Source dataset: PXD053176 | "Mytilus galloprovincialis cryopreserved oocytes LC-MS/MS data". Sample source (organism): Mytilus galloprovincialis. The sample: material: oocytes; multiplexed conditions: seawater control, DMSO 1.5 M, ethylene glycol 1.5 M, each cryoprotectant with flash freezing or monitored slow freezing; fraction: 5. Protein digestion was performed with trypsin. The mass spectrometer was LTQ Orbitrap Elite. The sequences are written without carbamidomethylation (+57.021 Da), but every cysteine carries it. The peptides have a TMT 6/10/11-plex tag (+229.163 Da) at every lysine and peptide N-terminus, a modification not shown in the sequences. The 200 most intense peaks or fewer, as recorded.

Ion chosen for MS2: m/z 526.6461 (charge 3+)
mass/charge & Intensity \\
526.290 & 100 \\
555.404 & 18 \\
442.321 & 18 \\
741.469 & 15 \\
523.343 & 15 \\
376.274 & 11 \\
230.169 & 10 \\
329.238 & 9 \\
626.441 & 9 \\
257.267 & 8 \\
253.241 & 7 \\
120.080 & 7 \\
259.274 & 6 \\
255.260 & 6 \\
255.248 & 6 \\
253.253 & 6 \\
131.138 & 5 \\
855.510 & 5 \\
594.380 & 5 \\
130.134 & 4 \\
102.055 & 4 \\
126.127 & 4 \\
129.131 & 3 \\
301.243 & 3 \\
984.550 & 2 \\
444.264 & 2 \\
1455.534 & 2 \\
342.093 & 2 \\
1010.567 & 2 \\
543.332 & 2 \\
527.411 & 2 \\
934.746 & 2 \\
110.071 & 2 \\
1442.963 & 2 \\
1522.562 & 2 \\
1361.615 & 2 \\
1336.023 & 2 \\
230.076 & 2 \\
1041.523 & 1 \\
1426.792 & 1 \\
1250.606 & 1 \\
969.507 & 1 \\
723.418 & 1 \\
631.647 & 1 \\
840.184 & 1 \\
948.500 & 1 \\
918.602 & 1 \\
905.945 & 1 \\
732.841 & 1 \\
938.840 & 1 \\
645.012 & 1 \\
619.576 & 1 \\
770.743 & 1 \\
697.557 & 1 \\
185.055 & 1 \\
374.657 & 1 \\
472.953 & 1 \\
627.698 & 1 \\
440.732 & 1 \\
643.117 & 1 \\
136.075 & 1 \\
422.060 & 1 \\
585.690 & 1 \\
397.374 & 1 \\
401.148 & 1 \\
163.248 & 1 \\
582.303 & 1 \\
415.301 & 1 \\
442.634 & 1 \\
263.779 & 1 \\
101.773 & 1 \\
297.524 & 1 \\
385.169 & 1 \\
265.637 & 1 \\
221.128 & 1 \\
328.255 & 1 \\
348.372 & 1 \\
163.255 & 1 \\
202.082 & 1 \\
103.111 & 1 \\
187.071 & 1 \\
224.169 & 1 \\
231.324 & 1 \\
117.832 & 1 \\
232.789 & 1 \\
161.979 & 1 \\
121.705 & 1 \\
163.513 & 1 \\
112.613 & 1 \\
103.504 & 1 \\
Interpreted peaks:
m/z 376.274: y1
m/z 523.343: y2
m/z 594.380: y3
m/z 723.418: y4
m/z 329.238: b1
m/z 442.321: b2
m/z 555.404: b3
m/z 626.441: b4
m/z 741.469: b5
m/z 855.510: b6
m/z 984.550: b7
m/z 301.243: a1
m/z 187.071: AD internal
m/z 202.082: DN-28 internal
m/z 230.076: DN internal
m/z 102.055: imm E
m/z 120.080: imm F
m/z 230.169: cleaved tag
m/z 126.127: reporter ion
m/z 129.131: reporter ion
m/z 130.134: reporter ion
m/z 131.138: reporter ion
Best hit: VLLADNEAFK
ID confidence: high, 99%
Calculated mass: 1576.9230 Da
Precursor error: -4.2 ppm
Share of listed intensity explained: 42%
Organism: Mytilus galloprovincialis
Measured neutral mass: 1576.916 Da
Order taken from the database: none